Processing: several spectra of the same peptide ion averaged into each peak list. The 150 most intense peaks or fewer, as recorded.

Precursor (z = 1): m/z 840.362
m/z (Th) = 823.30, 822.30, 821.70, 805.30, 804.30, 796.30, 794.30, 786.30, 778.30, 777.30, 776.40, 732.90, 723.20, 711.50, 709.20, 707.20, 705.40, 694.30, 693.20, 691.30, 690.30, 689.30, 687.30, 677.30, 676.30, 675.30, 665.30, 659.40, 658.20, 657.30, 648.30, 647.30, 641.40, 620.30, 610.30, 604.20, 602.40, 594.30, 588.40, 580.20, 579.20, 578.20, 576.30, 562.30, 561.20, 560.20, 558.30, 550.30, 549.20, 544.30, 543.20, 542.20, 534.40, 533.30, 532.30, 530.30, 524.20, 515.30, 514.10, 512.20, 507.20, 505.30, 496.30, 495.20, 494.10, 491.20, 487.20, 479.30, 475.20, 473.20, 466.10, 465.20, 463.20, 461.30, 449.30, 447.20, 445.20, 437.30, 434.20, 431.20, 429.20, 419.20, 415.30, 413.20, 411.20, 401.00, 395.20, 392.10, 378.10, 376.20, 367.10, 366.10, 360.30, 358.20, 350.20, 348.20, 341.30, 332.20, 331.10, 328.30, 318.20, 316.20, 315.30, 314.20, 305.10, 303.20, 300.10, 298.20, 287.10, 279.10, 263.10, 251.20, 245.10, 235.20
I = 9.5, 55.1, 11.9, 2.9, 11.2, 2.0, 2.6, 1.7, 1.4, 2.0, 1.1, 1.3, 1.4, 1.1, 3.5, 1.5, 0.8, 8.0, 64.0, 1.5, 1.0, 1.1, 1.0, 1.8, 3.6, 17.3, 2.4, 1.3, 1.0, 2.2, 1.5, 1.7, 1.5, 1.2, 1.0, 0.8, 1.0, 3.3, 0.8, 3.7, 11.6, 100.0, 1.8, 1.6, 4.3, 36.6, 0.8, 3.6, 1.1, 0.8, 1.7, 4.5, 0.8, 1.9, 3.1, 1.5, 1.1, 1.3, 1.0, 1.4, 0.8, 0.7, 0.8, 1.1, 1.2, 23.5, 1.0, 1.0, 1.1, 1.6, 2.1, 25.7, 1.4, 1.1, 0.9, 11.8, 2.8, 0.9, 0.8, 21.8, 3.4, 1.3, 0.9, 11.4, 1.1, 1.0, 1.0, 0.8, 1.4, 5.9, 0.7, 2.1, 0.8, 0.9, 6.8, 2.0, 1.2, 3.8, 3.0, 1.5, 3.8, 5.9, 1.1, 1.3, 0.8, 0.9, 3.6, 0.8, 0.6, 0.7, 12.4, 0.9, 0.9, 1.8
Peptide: YVLDSDE - 99%
Mods: none | Formula: C36H53N7O16 | Intensity explained: 63% | Protein's organism: Escherichia coli
Peak assignments:
ion	m/z
y4	465.20
y5	578.20
b4	491.20
b6	693.20
y4-H2O	447.20
b5-H2O	560.20
b6-H2O	675.30
a3	348.20
y2 or b2	263.10
precursor-H2O	822.30
y4 13C	466.10
b5-H2O 13C	561.20
y5 13C	579.20
b6-H2O 13C	676.30
b6 13C	694.30

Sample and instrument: Sample organism: Escherichia coli. Fragmentation was carried out by CID. MS2 resolution: low (0.5 m/z tolerance).